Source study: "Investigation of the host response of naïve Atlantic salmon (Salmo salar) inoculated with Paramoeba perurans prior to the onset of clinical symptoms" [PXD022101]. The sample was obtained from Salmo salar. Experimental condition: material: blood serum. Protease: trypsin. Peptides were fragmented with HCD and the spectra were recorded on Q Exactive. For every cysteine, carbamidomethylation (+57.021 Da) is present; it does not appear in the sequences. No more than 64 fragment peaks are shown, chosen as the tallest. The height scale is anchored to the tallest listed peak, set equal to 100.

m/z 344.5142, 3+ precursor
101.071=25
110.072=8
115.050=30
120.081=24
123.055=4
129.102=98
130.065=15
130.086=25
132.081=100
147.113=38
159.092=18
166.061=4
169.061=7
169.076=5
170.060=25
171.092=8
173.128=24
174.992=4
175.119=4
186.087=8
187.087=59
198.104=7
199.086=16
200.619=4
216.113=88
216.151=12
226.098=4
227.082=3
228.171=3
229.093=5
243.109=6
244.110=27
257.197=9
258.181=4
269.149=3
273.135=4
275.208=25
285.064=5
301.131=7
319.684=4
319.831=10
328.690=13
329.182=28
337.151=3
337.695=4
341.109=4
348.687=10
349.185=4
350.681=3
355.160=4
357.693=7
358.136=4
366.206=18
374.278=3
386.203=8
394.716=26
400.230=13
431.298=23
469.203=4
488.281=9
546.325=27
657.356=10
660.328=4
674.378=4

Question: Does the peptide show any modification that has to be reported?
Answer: Modifications to report: none.

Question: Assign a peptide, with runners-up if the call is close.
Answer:
#1 GWGGQDGVKK, 99%

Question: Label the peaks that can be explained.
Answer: 129.102: y1-H2O, 216.113: a2, 147.113: y1, 115.050: int GG, 329.182: y6-NH3²⁺, 244.110: b2, 546.325: y5, 394.716: y8²⁺, 130.086: y1-NH3, 101.071: Q immonium, 275.208: y2, 431.298: y4, 366.206: y7²⁺, 159.092: W immonium, 328.690: y6-H2O²⁺, 216.151: y4²⁺, 657.356: y6-NH3, 257.197: y2-H2O, 186.087: int GQ, 386.203: y8-NH3²⁺, 357.693: y7-NH3²⁺, 301.131: b3, 243.109: int GGQ, 674.378: y6, 226.098: b2-H2O, 337.695: y6²⁺, 258.181: y2-NH3, 358.136: int GGQD, 273.135: a3, 228.171: int VK, 374.278: y3

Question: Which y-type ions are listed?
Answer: y1, y2, y3, y4, y5, y6, y7 and y8.

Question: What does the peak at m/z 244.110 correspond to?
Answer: Identity of m/z 244.110: b2 - the first 2 residues (GW), charge 1+.

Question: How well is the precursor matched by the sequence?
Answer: The theoretical m/z is 344.5138, which gives an error of +1.1 ppm.